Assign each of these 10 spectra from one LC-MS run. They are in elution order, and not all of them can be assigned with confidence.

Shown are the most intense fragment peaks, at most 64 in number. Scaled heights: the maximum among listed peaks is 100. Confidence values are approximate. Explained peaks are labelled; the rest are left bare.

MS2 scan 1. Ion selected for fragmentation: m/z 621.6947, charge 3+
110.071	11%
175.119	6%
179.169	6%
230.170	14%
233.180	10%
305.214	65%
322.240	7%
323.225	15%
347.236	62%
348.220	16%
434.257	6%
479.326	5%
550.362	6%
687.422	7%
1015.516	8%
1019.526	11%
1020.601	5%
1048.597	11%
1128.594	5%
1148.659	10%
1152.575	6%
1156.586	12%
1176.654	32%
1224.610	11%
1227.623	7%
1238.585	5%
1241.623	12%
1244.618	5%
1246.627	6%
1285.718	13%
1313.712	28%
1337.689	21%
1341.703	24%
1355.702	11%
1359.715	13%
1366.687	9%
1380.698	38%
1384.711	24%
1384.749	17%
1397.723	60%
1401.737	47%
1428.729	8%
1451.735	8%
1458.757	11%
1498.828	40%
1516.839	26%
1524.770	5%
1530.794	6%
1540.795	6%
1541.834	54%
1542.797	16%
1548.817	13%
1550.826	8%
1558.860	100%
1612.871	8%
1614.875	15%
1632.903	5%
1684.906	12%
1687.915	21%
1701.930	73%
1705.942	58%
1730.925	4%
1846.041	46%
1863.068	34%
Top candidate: unknown

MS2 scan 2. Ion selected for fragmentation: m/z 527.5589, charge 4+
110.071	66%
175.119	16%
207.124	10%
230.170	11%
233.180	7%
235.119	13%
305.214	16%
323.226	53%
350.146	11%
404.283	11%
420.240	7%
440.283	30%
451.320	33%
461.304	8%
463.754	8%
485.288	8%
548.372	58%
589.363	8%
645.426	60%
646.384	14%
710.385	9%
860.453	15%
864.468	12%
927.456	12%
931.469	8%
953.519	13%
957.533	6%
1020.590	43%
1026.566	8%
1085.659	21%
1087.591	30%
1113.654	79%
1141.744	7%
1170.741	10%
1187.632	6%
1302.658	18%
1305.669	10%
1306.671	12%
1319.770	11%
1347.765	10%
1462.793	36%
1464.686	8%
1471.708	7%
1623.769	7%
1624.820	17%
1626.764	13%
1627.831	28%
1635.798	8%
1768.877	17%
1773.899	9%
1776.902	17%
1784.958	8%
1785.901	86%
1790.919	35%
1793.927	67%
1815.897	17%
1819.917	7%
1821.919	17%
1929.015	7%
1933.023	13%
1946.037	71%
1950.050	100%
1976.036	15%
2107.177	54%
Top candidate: unknown

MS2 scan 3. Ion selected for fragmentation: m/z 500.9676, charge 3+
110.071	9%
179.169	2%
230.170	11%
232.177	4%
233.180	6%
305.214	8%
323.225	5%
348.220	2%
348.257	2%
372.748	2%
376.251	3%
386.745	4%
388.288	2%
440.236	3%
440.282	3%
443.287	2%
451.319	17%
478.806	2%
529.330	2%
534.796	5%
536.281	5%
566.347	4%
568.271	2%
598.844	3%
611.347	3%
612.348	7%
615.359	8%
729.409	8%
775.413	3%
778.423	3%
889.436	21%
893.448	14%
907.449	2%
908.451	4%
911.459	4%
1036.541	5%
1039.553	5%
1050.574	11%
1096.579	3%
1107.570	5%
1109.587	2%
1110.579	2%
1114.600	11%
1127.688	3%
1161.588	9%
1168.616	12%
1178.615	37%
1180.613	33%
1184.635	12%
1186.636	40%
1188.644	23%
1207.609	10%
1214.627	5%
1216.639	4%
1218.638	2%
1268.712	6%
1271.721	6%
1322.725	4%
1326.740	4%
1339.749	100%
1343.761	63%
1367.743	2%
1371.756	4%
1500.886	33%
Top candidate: unassigned

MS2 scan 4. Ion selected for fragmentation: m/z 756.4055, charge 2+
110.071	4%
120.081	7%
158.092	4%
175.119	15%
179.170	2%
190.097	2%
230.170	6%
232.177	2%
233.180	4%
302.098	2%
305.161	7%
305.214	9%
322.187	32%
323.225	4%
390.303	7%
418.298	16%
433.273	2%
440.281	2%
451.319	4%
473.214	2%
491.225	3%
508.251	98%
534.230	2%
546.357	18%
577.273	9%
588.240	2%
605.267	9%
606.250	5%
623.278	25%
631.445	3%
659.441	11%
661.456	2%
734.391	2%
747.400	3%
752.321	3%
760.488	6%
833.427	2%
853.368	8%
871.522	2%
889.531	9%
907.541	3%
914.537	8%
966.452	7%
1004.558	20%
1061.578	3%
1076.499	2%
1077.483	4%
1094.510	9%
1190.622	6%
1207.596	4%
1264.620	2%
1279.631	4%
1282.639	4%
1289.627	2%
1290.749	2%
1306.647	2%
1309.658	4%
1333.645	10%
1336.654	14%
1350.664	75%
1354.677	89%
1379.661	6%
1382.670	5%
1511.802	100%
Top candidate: not identified

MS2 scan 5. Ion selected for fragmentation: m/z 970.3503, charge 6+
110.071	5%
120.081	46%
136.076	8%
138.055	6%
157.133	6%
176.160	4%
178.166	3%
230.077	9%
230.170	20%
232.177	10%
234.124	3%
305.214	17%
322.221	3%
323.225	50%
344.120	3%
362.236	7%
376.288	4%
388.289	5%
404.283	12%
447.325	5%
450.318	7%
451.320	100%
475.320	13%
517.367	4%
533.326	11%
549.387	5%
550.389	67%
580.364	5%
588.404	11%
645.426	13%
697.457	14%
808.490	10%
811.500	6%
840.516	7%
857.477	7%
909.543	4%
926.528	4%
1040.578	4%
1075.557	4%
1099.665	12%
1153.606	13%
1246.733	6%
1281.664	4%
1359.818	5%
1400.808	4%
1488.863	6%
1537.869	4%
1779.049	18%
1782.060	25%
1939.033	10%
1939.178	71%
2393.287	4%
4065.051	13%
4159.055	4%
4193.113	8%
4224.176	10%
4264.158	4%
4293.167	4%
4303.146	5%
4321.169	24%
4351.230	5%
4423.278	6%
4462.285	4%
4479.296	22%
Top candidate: not identified

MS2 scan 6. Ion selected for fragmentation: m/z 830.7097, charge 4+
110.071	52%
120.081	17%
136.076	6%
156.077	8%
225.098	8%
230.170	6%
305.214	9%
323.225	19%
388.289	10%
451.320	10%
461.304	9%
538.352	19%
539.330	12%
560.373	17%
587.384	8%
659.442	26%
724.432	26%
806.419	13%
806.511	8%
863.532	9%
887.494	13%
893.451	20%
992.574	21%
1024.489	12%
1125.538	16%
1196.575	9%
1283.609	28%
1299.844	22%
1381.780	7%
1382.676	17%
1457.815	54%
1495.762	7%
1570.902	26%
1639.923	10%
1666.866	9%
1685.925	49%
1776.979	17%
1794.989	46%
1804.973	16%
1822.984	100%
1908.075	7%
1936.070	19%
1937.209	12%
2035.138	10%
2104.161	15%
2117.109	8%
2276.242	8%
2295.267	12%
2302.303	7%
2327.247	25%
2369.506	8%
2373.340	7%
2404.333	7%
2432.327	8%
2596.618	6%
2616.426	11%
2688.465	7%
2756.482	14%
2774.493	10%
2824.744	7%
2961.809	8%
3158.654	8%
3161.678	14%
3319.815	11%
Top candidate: no peptide assigned

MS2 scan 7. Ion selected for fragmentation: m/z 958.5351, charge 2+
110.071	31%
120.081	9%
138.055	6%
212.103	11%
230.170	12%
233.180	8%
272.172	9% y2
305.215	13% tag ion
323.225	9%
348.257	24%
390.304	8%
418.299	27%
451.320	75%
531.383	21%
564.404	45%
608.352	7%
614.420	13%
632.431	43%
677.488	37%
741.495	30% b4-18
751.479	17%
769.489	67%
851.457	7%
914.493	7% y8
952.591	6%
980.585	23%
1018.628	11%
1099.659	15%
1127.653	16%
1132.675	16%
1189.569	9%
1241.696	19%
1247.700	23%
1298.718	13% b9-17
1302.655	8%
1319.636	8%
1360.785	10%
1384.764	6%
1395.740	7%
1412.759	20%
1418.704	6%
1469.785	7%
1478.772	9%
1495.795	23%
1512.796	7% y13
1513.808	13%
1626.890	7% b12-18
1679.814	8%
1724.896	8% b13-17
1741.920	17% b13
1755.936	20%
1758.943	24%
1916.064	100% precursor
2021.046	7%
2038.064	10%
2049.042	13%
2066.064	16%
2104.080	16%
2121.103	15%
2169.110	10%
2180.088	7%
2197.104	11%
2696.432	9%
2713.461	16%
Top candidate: (tmtpro)-VELLQDELALSEPR
Certainty: likely

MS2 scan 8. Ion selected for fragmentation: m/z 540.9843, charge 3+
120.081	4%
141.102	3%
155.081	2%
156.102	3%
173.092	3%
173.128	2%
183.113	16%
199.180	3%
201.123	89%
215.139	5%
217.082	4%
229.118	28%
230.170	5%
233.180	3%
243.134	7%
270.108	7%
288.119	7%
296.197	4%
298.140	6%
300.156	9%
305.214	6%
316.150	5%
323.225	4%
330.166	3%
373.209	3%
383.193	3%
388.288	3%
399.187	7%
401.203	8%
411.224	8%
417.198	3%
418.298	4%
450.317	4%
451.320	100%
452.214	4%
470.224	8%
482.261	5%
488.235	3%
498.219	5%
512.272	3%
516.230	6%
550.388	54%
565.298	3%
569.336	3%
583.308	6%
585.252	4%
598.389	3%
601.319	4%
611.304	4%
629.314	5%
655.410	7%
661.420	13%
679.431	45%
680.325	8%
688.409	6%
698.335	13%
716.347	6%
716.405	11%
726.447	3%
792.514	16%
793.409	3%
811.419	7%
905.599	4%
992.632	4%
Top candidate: no confident match

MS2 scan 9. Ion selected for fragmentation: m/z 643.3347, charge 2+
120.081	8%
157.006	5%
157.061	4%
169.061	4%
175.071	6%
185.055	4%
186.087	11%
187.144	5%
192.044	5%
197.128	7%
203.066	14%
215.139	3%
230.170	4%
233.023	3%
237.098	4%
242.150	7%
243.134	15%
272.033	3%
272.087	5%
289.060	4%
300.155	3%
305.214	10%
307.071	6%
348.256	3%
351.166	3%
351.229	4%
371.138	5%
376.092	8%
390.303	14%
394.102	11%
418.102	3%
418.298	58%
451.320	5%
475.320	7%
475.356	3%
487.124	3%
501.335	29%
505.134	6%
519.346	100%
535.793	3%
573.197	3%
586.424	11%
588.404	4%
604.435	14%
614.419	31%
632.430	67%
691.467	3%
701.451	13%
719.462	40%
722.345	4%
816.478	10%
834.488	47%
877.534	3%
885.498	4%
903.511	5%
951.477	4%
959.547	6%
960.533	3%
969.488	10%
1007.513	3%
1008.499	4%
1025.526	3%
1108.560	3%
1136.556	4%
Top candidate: unassigned

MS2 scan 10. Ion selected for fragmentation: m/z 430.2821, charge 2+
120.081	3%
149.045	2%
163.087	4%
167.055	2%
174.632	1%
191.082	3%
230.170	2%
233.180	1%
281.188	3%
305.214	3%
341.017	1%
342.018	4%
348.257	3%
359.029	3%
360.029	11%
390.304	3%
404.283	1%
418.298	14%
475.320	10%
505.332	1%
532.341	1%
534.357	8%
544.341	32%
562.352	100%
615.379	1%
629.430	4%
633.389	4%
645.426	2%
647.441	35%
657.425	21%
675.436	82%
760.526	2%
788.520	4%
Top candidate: no reliable match

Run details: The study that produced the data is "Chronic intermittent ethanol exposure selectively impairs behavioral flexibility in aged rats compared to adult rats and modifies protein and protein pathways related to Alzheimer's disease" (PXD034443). Source organism: Rattus norvegicus. Experimental condition: material: hippocampus; time: aged (70 weeks old at start); tmt mix: ethanol gavage and water gavage rats; fraction: 18. Protein digestion was performed with trypsin. The peptides were measured on Q Exactive HF.